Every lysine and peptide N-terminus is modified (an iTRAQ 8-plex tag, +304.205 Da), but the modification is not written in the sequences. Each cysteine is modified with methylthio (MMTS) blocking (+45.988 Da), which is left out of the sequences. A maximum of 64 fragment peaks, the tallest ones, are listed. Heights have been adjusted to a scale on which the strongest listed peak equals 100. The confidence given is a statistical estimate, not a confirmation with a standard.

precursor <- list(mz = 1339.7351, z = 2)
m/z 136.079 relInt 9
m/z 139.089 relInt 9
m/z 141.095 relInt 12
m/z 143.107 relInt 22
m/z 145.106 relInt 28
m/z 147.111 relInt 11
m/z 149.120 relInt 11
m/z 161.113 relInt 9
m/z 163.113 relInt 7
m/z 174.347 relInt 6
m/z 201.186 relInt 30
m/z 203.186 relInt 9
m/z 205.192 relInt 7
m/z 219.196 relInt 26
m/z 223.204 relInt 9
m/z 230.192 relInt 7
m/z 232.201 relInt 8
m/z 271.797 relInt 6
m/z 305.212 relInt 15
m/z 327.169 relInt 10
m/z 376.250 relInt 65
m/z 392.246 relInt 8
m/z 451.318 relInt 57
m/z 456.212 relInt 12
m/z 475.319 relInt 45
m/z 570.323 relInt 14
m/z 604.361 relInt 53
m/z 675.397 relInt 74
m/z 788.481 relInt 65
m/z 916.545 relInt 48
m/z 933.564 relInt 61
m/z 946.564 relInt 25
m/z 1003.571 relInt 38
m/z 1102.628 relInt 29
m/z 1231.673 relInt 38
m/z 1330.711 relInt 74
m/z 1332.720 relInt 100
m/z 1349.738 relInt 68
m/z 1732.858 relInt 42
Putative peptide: AVEAIQSVENVEGNGGPGTIK as its M+1 isotope (0.90)
Mods: only the fixed ones
Elemental formula: C101[13C]14H193N31[15N]2O39
Calculated monoisotopic mass: 2676.4544 Da
Share of listed intensity explained: 57%
Backbone bonds with an ion: 11 of 20
Precursor neutral mass: 2677.456 Da (M+1 peak)
Residues the ladder does not order: N10-N14, G15-I20
Peak identities: 305.212 cleaved tag, 376.250 b1, 451.318 y1, 475.319 b2, 604.361 b3, 675.397 b4, 788.481 b5, 916.545 b6, 933.564 y7, 1003.571 b7, 1102.628 b8, 1231.673 b9, 1330.711 parent-NH3++

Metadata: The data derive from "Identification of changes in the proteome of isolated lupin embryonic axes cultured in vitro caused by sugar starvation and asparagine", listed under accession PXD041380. Species listed for the study: Lupinus albus and Lupinus mutabilis. Experimental condition: material: embryonic axes; time: 96 h in vitro culture; medium: Heller medium. Digested with trypsin. Spectrometer: Q Exactive.